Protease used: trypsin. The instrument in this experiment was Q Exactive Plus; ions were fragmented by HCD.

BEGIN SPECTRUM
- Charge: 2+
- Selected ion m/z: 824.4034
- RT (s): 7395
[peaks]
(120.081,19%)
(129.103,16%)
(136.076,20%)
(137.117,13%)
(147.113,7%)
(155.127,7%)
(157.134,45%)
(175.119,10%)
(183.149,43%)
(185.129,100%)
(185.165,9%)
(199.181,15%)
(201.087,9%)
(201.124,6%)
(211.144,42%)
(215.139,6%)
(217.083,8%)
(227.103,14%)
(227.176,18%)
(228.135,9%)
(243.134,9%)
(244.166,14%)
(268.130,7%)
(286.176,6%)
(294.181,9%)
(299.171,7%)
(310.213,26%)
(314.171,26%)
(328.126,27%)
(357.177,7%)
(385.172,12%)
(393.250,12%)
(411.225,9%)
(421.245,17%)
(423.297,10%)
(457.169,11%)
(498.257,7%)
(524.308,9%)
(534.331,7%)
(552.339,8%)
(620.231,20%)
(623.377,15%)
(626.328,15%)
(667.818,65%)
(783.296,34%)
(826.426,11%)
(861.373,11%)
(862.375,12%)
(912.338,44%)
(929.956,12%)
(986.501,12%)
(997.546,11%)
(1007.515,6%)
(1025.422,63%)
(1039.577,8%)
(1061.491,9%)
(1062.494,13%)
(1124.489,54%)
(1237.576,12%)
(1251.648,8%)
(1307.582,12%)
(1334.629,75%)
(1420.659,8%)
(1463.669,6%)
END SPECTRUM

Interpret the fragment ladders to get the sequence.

The precursor m/z of 824.4034 at charge 2+ translates to a neutral mass of 1646.792 Da.

With water plus a proton (19.018) as the starting point, the y ladder from the C-terminus reads:
y(n) 328.126: +309.108 = a gap (residues unknown)
y(n) 457.169: +129.043 = E
y(n) 620.231: +163.062 = Y
y(n) 783.296: +163.065 = Y
y(n) 912.338: +129.042 = E
y(n) 1025.422: +113.084 = L/I
y(n) 1124.489: +99.067 = V
y(n) 1237.576: +113.087 = L/I
y(n) 1334.629: +97.053 = P
y(n) 1463.669: +129.040 = E
What remains between the final y ion and the whole peptide (MH+)? 184.13 = a gap that fits A + L/I (order open)

Take a proton (1.007) as the start and read the b series from the N-terminus:
b2 185.129: +184.122 = a gap that fits A + L/I (order open)
b3 314.171: +129.042 = E
b4 411.225: +97.054 = P
b5 524.308: +113.083 = L/I
b6 623.377: +99.069 = V

So far the sequence reads (184.122 Da)EPLVLEYYE(309.108 Da), with masses in place of the unread parts. L = Leu or Ile.

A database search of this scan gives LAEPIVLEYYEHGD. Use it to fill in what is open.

- LA: calculated 184.121, observed 184.122
- HGD: calculated 309.107, observed 309.108
Total: 1646.783 Da calculated, 1646.792 Da from the precursor.

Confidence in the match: very strong
Marked peaks: 185.129 b2; 1334.629 y11; 667.818 y11++; 1025.422 y8; 1124.489 y9; 157.134 a2; 912.338 y7; 183.149 int(PI-CO); 211.144 int(PI); 783.296 y6; 328.126 y3; 314.171 b3; 310.213 int(PIV); 136.076 immonium Y; 620.231 y5; 623.377 b6; 227.103 int(EP); 1237.576 y10; 457.169 y4; 423.297 int(PIVL); 411.225 b4; 201.087 int(AE); 243.134 int(LE); 524.308 b5; 552.339 int(PIVLE); 1463.669 y12; 286.176 a3; 215.139 int(LE-CO)